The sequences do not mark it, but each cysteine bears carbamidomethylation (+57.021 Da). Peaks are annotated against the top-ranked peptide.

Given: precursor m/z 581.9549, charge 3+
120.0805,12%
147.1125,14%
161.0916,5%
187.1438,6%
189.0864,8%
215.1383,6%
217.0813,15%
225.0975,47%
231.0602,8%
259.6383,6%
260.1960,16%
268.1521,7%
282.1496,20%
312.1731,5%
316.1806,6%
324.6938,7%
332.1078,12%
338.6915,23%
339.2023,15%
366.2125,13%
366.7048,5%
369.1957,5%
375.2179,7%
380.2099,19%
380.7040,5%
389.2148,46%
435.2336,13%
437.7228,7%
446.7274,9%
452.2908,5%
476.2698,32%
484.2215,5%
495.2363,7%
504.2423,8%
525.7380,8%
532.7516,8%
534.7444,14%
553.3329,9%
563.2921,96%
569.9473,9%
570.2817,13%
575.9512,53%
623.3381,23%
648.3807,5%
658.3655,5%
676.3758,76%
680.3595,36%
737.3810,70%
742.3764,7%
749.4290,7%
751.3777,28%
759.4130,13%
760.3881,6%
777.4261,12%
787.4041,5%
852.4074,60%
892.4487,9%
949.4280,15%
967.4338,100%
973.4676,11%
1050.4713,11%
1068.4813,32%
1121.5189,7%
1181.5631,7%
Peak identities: y1 (147.1125), y2 (260.1960), y4 (476.2698), y5 (623.3381), y5++ (312.1731), y6 (680.3595), y7 (737.3810), y7++ (369.1957), y8 (852.4074), y9 (967.4338), y9++ (484.2215), y10 (1068.4813), y10++ (534.7444), y11 (1181.5631), y14++ (760.3881), b2 (225.0975), b4 (435.2336), b5 (563.2921), b5++ (282.1496), b6 (676.3758), b6++ (338.6915), b7 (777.4261), b7++ (389.2148), b8 (892.4487), b8++ (446.7274), b9++ (504.2423), b10++ (532.7516), b11 (1121.5189), y9-H2O (949.4280), y10-H2O (1050.4713), y10-H2O++ (525.7380), y14-H2O++ (751.3777), b6-H2O (658.3655), b7-H2O (759.4130), b7-H2O++ (380.2099), b7-NH3++ (380.7040), b8-H2O++ (437.7228), b9-H2O++ (495.2363), a6 (648.3807), a7 (749.4290), precursor-H2O+++ (575.9512), LT-CO internal (187.1438), TD-CO internal (189.0864), LT internal (215.1383), TD internal (217.0813), DD internal (231.0602), TDD internal (332.1078), PLQ internal (339.2023), PLQLT internal (553.3329), Imm-F (120.0805)
Proposed peptide: SHPLQLTDDGGFSEIK - 0.99
Backbone bonds with an ion: 12 of 15
Residues the ladder does not order: S1-H2, P3-L4, S13-E14

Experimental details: Recorded for this sample: run type: standard. How were the ions fragmented? By HCD. The peptides are synthetic standards.